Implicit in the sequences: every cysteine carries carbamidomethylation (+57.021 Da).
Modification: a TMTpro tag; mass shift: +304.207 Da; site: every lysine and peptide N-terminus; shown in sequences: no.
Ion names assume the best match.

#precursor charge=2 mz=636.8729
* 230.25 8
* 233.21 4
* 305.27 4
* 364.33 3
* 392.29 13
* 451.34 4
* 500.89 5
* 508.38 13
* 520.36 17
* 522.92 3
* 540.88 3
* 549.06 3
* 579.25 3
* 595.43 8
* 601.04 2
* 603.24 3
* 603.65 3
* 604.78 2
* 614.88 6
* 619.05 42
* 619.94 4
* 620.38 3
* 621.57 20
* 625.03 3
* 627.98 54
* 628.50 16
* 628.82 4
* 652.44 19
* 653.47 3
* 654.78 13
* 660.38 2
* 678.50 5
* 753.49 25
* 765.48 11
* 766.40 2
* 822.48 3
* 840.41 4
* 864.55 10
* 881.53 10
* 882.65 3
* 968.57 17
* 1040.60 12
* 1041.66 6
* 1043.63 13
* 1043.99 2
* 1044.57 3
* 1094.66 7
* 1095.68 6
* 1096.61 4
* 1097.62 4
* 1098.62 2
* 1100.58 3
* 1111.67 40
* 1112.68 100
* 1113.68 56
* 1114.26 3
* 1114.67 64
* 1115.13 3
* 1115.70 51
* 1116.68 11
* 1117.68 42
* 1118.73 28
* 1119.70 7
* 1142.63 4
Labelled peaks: 451.34 = y1 +K | 508.38 = y2 +G | 595.43 = y3 +S | 652.44 = y4 +G | 753.49 = y5 +T | 881.53 = y6 +Q | 392.29 = b1 +S | 520.36 = b2 +Q | 621.57 = b3 +T | 678.50 = b4 +G | 765.48 = b5 +S | 822.48 = b6 +G | 864.55 = y6-NH3 | 660.38 = b4-H2O | 364.33 = a1 | 627.98 = parent-H2O^2+ | 653.47 = y4 M+1 | 766.40 = b5 M+1 | 882.65 = y6 M+1
Potential peptides:
1. SQTGSGK	99%
Molecular formula: C41[13C]14H95N11[15N]4O18
Calculated monoisotopic mass: 1271.7331 Da
Precursor mass error: -1.4 ppm
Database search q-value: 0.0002
Residues the ladder does not order: none

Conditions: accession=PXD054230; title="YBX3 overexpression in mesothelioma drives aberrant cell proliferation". Sampled organism(s): Homo sapiens. Sample conditions: material: cultured cells; extract: OOPS interface (RNA-bound proteins); mixed conditions: mesothelioma patient-derived cell lines 7T, 8T, 13T and healthy primary control cells. The protease here was trypsin. Instrument: Orbitrap Fusion Lumos, CID. The fragment scans are low resolution (about ±0.5 m/z).